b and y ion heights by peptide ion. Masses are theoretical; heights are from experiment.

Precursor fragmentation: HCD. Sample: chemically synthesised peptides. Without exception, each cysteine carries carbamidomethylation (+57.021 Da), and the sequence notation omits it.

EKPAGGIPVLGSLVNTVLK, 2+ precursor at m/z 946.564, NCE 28
1634.984; 6 "y17"
1632.932; 2 "b17"
1466.894; 5 "y15"
1409.873; 3 "y14"
1352.851; 2 "y13"
1318.773; 2 "b14"
1239.767; 100 "y12"
1219.704; 1 "b13"
1142.714; 2 "y11"
1043.646; 9 "y10"
962.567; 7 "b10"
930.562; 14 "y9"
882.043; 8 "y18^2"
873.540; 6 "y8"
873.512; 6 "b18^2"
849.483; 4 "b9"
817.996; 98 "y17^2"
816.970; 3 "b17^2"
786.508; 1 "y7"
767.435; 3 "b16^2"
750.414; 1 "b8"
705.440; 3 "y14^2"
673.424; 3 "y6"
653.362; 35 "b7"
620.387; 2 "y12^2"
610.356; 1 "b13^2"
574.356; 5 "y5"
540.278; 2 "b6"
483.256; 2 "b5"
460.313; 1 "y4"
426.235; 4 "b4"
359.265; 2 "y3"
260.197; 8 "y2"
258.145; 4 "b2"
147.113; 2 "y1"

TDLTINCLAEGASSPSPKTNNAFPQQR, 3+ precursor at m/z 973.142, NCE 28
1786.883; 1 "y17"
1658.824; 3 "y15"
1571.792; 3 "y14"
1484.760; 11 "y13"
1387.708; 1 "y12"
1351.172; 3 "y25^2"
1300.676; 8 "y11"
1294.630; 22 "y24^2"
1259.594; 1 "b12"
1244.106; 38 "y23^2"
1244.095; 38 "b24^2"
1203.623; 1 "y10"
1188.557; 63 "b11"
1187.564; 100 "y22^2"
1131.535; 24 "b10"
1130.542; 38 "y21^2"
1122.034; 4 "b22^2"
1075.528; 7 "y9"
1050.527; 36 "y20^2"
1002.492; 2 "b9"
993.985; 67 "y19^2"
974.480; 8 "y8"
958.466; 43 "y18^2"
931.455; 2 "b8"
893.945; 55 "y17^2"
865.434; 11 "y16^2"
860.437; 5 "y7"
829.916; 20 "y15^2"
818.371; 6 "b7"
786.400; 14 "y14^2"
746.394; 5 "y6"
742.884; 22 "y13^2"
694.357; 3 "y12^2"
675.357; 11 "y5"
658.341; 6 "b6"
650.841; 17 "y11^2"
544.298; 9 "b5"
528.289; 41 "y4"
431.214; 52 "b4"
330.166; 35 "b3"
303.178; 3 "y2"
217.082; 33 "b2"
175.119; 8 "y1"

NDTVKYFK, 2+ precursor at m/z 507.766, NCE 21
900.483; 17 "y7"
868.420; 37 "b7"
785.456; 95 "y6"
721.352; 15 "b6"
684.408; 48 "y5"
585.340; 41 "y4"
558.288; 4 "b5"
457.245; 48 "y3"
450.745; 67 "y7^2"
430.193; 14 "b4"
393.231; 72 "y6^2"
331.125; 27 "b3"
294.181; 28 "y2"
230.077; 100 "b2"
147.113; 52 "y1"

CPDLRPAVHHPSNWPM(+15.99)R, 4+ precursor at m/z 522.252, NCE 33
1046.520; 72 "b9"
909.461; 43 "b8"
903.414; 97 "y7"
806.361; 28 "y6"
741.357; 9 "b13^2"
719.329; 44 "y5"
642.657; 54 "y16^3"
642.303; 7 "b5"
610.306; 20 "y15^3"
605.286; 25 "y4"
592.293; 30 "b10^2"
571.963; 51 "y14^3"
523.764; 26 "b9^2"
520.740; 19 "y8^2"
452.211; 98 "y7^2"
419.207; 100 "y3"
373.118; 32 "b3"
321.655; 6 "b5^2"
258.091; 5 "b2"
175.119; 47 "y1"

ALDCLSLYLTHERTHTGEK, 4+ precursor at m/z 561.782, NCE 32
1308.666; 3 "y11"
1195.581; 4 "y10"
1094.534; 4 "y9"
1030.497; 3 "y17^2"
972.983; 3 "y16^2"
957.475; 5 "y8"
892.968; 43 "y15^2"
837.419; 17 "b14^2"
836.426; 100 "y14^2"
828.432; 6 "y7"
792.910; 33 "y13^2"
773.386; 3 "b7"
736.368; 55 "y12^2"
687.334; 4 "y17^3"
672.331; 5 "y6"
654.836; 30 "y11^2"
648.991; 4 "y16^3"
598.294; 22 "y10^2"
595.648; 2 "y15^3"
571.283; 3 "y5"
557.953; 4 "y14^3"
547.771; 10 "y9^2"
528.943; 2 "y13^3"
491.248; 4 "y12^3"
479.241; 4 "y8^2"
460.186; 3 "b4"
434.225; 9 "y4"
333.177; 8 "y3"
300.155; 5 "b3"
276.155; 2 "y2"
185.128; 15 "b2"
147.113; 9 "y1"

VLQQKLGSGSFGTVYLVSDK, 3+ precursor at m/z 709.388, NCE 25
1128.594; 12 "y10"
998.563; 11 "b10"
981.525; 63 "y9"
924.504; 25 "y8"
893.473; 28 "y17^2"
829.443; 15 "y16^2"
823.456; 29 "y7"
783.420; 7 "b15^2"
724.388; 69 "y6"
652.354; 15 "b13^2"
601.830; 5 "b12^2"
564.800; 8 "y10^2"
561.324; 13 "y5"
499.785; 8 "b10^2"
469.277; 8 "b4"
448.240; 16 "y4"
412.232; 8 "y7^2"
349.172; 24 "y3"
341.218; 18 "b3"
262.140; 4 "y2"
213.160; 100 "b2"
147.113; 16 "y1"

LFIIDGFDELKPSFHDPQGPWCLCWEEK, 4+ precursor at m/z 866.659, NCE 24
1589.688; 5 "y12"
1364.576; 4 "y10"
1117.514; 6 "y27^3"
1086.967; 10 "y17^2"
1068.492; 32 "y26^3"
1063.493; 3 "b26^3"
1050.514; 2 "b9"
1030.797; 24 "y25^3"
1024.423; 2 "y7"
993.102; 17 "y24^3"
986.496; 3 "b17^2"
954.760; 10 "y23^3"
864.392; 8 "y6"
852.861; 2 "y13^2"
795.347; 20 "y12^2"
682.792; 3 "y10^2"
654.281; 5 "y9^2"
602.355; 1 "b5"
591.277; 5 "y4"
487.328; 3 "b4"
405.198; 3 "y3"
374.244; 23 "b3"
276.155; 5 "y2"
261.160; 100 "b2"
147.113; 5 "y1"

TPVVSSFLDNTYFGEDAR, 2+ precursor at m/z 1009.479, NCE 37
1819.850; 3 "y16"
1720.781; 7 "y15"
1621.713; 26 "y14"
1534.681; 12 "y13"
1447.649; 10 "y12"
1300.580; 18 "y11"
1187.496; 22 "y10"
1072.469; 43 "y9"
958.427; 9 "y8"
857.379; 13 "y7"
694.315; 13 "y6"
547.247; 15 "y5"
490.226; 4 "y4"
484.277; 5 "b5"
397.245; 17 "b4"
361.183; 13 "y3"
298.176; 84 "b3"
246.156; 100 "y2"
199.108; 52 "b2"
175.119; 29 "y1"

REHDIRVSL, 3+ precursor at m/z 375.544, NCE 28
839.473; 3 "y7"
702.414; 100 "y6"
651.321; 6 "b5"
587.388; 100 "y5"
538.237; 74 "b4"
497.265; 67 "b8^2"
474.303; 67 "y4"
453.749; 19 "b7^2"
423.210; 30 "b3"
420.240; 9 "y7^2"
404.215; 68 "b6^2"
286.151; 61 "b2"
269.622; 75 "b4^2"
219.134; 20 "y2"
212.109; 96 "b3^2"
132.102; 34 "y1"
110.071; 43 "immonium H"

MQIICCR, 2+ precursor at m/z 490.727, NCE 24
849.407; 9 "y6"
721.348; 100 "y5"
608.264; 45 "y4"
495.180; 22 "y3"
486.274; 3 "b4"
425.207; 6 "y6^2"
373.190; 19 "b3"
335.150; 3 "y2"
260.106; 66 "b2"
175.119; 11 "y1"

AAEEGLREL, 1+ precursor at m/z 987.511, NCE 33
856.416; 28 "b8"
727.373; 64 "b7"
716.394; 68 "y6"
587.351; 100 "y5"
458.188; 28 "b5"
272.124; 21 "b3"